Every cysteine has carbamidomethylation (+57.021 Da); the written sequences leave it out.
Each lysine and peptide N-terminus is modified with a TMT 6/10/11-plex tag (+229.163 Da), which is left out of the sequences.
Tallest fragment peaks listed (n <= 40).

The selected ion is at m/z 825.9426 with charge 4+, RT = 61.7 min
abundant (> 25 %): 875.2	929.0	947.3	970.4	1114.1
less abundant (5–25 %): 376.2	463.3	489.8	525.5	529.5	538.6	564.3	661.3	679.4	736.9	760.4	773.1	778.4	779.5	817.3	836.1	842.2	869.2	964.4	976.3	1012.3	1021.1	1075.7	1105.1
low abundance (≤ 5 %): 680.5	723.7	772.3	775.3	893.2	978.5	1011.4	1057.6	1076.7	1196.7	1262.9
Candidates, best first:
1. AFPYGNVAFPHLPGSAPSWPSLVDTSK - 90%
Mods: only the fixed ones
Explained intensity: 32%
Bonds covered: 9 of 26
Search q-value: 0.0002
From protein: Pre-mRNA 3'-end-processing factor FIP1 (FIP1L1, Q6UN15)
Organism: Homo sapiens
Measured neutral mass: 3299.741 Da
Annotation: {"y1": 376.2, "y2": 463.3, "y8++": 538.6, "y3": 564.3, "y4-H2O": 661.3, "y4": 679.4, "y4 isotope": 680.5, "y5-H2O": 760.4, "y5": 778.4, "y5 isotope": 779.5, "b15++": 893.2, "b16++": 929.0, "y8-H2O": 1057.6, "y8": 1075.7, "y8 isotope": 1076.7, "b9": 1196.7}

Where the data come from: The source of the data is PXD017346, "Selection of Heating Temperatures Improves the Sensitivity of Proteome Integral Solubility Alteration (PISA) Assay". Organism of origin: Homo sapiens. The sample: material: cell line lysate. The digest was prepared with trypsin. For these measurements the instrument was Orbitrap Fusion and fragmentation was done by CID. MS2 resolution: low (0.5 m/z tolerance).